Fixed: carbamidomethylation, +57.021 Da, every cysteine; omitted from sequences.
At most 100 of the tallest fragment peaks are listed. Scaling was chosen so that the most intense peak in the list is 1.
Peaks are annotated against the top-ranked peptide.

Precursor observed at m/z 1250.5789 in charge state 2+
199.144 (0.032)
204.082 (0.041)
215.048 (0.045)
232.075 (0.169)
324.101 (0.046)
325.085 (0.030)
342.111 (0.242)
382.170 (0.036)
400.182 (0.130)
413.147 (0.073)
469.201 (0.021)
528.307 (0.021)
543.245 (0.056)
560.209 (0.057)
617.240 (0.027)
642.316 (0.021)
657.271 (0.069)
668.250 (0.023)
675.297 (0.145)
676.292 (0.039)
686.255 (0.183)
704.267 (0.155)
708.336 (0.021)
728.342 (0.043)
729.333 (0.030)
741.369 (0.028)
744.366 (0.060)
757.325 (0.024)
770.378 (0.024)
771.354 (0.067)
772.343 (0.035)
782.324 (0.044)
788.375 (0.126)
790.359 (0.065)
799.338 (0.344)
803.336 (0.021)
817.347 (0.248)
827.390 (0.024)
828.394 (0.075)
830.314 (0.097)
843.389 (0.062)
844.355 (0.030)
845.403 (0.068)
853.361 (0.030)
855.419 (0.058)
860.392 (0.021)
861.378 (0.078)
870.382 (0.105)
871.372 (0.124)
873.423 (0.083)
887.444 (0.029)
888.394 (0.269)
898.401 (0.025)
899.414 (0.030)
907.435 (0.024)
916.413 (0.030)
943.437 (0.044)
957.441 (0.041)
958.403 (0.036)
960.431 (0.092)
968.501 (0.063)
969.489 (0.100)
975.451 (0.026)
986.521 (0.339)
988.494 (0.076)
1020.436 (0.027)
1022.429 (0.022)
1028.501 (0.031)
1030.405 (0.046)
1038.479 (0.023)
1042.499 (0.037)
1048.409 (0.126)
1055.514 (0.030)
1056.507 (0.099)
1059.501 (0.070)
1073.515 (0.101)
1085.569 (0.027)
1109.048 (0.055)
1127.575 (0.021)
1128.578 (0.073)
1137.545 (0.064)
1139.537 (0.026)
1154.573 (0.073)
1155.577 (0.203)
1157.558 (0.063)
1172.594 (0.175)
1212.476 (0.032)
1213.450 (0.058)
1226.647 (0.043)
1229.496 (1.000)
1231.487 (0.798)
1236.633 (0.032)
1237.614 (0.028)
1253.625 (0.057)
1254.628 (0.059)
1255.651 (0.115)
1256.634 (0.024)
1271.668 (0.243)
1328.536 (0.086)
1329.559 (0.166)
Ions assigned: 342.11: y2 | 413.15: y3 | 830.31: y7 | 1229.50: y11 | 1328.54: y12 | 199.14: b2 | 528.31: b5 | 873.42: b9 | 986.52: b10 | 1172.59: b11 | 1271.67: b12 | 324.10: y2-H2O | 1212.48: y11-NH3 | 741.37: b8-H2O | 855.42: b9-H2O | 968.50: b10-H2O | 969.49: b10-NH3 | 1154.57: b11-H2O | 1155.58: b11-NH3 | 1254.63: b12-NH3 | 400.18: int(PSSQ) | 560.21: int(PSSQC)
Candidate: VVLDTGSSNLWVPSSQCGSIACY, 90%
PTMs: only the fixed ones | Calculated monoisotopic mass: 2499.1410 Da | Precursor mass error: +0.9 ppm | Intensity explained: 36% | Cleavages seen: 9 of 22 | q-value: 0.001 | Species: Sordaria macrospora | Order not fixed by the main ion series: L3-T5, G6-N9, P13-Q16, C17-I20, C22-Y23

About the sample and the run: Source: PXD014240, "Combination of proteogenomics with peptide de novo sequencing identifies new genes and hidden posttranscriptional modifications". The sample material stems from Sordaria macrospora. Sample details: strain: R19027 (wild type); genotype: wild type; genome: PRJNA391581; material: mycelium; time: 7 days; medium: BMM liquid medium; method: trypsin digestion, pH 8. Digested with trypsin.